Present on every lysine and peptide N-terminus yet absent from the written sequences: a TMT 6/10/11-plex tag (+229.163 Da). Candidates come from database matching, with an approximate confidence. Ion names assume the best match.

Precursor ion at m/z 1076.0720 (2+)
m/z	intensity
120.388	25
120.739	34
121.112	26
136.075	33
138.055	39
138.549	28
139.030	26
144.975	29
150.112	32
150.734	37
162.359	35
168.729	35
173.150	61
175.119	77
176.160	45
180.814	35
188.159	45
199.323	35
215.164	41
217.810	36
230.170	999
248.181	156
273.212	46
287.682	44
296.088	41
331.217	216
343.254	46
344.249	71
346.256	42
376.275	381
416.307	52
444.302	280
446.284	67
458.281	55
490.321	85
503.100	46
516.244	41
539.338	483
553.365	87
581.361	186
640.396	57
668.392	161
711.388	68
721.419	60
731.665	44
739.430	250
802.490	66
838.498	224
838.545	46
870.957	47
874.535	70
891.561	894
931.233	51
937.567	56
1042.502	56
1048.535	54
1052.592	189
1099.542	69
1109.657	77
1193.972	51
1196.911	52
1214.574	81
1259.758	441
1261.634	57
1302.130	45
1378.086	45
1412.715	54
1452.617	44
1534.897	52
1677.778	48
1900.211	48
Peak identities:
m/z 136.075: immonium Y
m/z 230.170: whole tag
m/z 331.217: b1+
m/z 376.275: y1+
m/z 416.307: a2+
m/z 444.302: b2+
m/z 539.338: y2+
m/z 553.365: a3+
m/z 581.361: b3+
m/z 640.396: a4+
m/z 668.392: b4+
m/z 711.388: y4+
m/z 721.419: b5-H2O+
m/z 739.430: b5+
m/z 838.498: b6+
m/z 937.567: b7+
m/z 1052.592: b8+
m/z 1099.542: y8+
m/z 1214.574: y9+
m/z 1412.715: y11+
Top hit: TLHSAVVDAETSGDYK, confident, 99%
Modifications: only the fixed ones; Molecular formula: C88[13C]8H153N21[15N]2O32; Mass error: +1.6 ppm; Share of listed intensity explained: 52%; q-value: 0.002; From protein: Annexin B10 (AnxB10, P22465); Protein's organism: Drosophila melanogaster

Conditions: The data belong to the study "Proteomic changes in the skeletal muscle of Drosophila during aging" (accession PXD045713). Material from Drosophila melanogaster was analysed. The sample: run type: fraction series; strain: w1118; material: thorax (skeletal muscle), male; mixed conditions: age 1 week and 8 weeks; fraction: 13. The proteins underwent trypsin digestion. Fragmentation by HCD; spectra measured on Orbitrap Fusion.